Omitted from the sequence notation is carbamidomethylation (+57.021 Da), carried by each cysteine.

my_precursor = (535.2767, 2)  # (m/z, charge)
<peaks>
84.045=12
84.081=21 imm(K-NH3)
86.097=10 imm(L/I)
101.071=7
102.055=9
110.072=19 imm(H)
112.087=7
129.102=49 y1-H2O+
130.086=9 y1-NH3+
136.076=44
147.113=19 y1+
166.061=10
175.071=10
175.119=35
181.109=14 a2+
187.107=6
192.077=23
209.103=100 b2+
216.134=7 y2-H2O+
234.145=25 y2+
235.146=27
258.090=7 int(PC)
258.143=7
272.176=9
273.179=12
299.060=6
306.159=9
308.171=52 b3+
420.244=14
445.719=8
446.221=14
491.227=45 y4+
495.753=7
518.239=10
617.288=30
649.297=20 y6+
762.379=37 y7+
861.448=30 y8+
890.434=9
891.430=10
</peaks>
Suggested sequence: AHVIGTPCSK
Chance of being right: 99%
Molecular formula: C45H76N14O14S
Theoretical neutral mass: 1068.5386 Da
Matched intensity: 58%
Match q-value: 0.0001
Protein match: Oligodendrocyte-myelin glycoprotein (Omg, Q63912)
Location: 247-256
Measured neutral mass: 1068.539 Da
Residues whose order the peaks leave open: A1-H2, G5-T6, P7-C8

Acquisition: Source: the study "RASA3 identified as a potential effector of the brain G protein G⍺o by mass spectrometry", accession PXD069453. The sample originates from Mus musculus. Conditions of this sample: material: whole brain lysate immunoprecipitate; treatment: anti-Gαo IP, GTPγS; dose: 100 µM nucleotide; extract: gel plug in-gel tryptic digest. Proteins were digested with trypsin. For these measurements the instrument was Q Exactive Plus and fragmentation was done by HCD.